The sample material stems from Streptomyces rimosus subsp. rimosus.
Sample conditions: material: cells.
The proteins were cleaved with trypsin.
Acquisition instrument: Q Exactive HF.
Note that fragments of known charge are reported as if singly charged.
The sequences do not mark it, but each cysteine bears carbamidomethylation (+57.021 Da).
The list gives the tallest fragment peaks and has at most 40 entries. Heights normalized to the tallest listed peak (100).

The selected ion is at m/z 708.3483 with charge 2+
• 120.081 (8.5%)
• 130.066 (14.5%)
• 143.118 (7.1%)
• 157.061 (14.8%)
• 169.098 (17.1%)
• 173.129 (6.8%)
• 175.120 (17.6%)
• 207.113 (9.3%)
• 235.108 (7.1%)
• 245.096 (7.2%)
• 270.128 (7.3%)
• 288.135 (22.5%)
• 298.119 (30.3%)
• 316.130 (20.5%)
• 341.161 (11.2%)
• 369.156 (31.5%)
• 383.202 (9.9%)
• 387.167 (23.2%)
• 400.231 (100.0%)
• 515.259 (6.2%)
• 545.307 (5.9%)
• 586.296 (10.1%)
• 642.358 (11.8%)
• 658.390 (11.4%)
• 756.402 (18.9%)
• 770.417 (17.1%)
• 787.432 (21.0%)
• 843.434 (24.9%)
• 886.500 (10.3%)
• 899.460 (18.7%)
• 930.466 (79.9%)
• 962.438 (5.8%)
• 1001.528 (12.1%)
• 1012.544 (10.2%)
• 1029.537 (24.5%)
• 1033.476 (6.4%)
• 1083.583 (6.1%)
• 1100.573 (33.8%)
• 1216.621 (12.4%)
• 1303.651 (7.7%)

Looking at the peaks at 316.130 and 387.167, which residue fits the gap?
The observed gap, 71.037, agrees with the residue mass of alanine (A), 71.037.

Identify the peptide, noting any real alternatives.
EWAVSSGLADPQR - 99%

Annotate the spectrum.
400.231 [y3], 930.466 [y9], 1100.573 [y11], 369.156 [b3-H2O], 298.119 [b2-H2O], 843.434 [y8], 1029.537 [y10], 387.167 [b3], 288.135 [a2], 316.130 [b2], 756.402 [y7], 175.120 [y1], 586.296 [y5], 383.202 [y3-NH3], 515.259 [y4]

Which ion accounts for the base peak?
You are looking at y3 at m/z 400.231, which corresponds to the last 3 residues (PQR), charge 1+.

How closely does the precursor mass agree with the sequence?
The calculated m/z is 708.3493, so the error is -1.4 ppm.

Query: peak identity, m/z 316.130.
m/z 316.130 is due to b2, that is, the first 2 residues (EW), charge 1+.